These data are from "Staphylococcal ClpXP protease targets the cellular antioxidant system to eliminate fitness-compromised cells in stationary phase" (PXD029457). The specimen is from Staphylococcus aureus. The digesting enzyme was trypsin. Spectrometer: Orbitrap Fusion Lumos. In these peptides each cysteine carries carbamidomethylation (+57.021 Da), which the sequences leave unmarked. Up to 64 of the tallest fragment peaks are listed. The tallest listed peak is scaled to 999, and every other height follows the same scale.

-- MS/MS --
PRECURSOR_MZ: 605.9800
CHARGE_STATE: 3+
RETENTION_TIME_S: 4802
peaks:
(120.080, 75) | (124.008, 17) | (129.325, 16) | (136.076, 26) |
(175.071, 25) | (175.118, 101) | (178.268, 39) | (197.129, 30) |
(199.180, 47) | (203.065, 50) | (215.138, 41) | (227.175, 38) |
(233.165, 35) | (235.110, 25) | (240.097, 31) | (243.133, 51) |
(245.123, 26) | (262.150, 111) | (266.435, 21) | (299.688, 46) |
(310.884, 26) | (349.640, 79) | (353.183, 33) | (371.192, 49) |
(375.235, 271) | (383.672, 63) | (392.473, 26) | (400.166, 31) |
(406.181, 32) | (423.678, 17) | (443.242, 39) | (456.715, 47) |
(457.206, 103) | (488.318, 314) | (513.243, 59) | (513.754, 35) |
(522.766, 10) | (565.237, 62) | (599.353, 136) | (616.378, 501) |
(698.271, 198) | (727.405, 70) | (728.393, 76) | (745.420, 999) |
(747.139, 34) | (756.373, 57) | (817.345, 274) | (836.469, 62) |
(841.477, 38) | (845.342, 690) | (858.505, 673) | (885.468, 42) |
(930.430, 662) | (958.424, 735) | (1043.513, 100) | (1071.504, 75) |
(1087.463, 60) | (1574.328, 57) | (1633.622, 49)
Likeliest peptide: SDDKHDFIIEQILSR, probability 0.99
Monoisotopic mass: 1814.9163 Da
Precursor mass error: +1.0 ppm
Intensity explained: 87%
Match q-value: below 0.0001
Peak assignments: 745.42: y6, 958.42: b8, 845.34: b7, 858.51: y7, 930.43: a8, 616.38: y5, 488.32: y4, 817.35: a7, 375.24: y3, 698.27: b6, 599.35: y5-NH3, 262.15: y2, 175.12: y1, 1043.51: a9, 349.64: b6++, 728.39: y6-NH3, 120.08: imm(F), 1071.50: b9, 727.41: y6-H2O, 565.24: b5-H2O, 513.24: internal HDFI, 243.13: internal IE, 203.07: b2, 371.19: internal IEQ, 199.18: internal II-CO, 299.69: y5-H2O++, 215.14: internal IE-CO, 841.48: y7-NH3, 227.18: internal II, 353.18: internal IEQ-H2O, 245.12: y2-NH3, 175.07: a2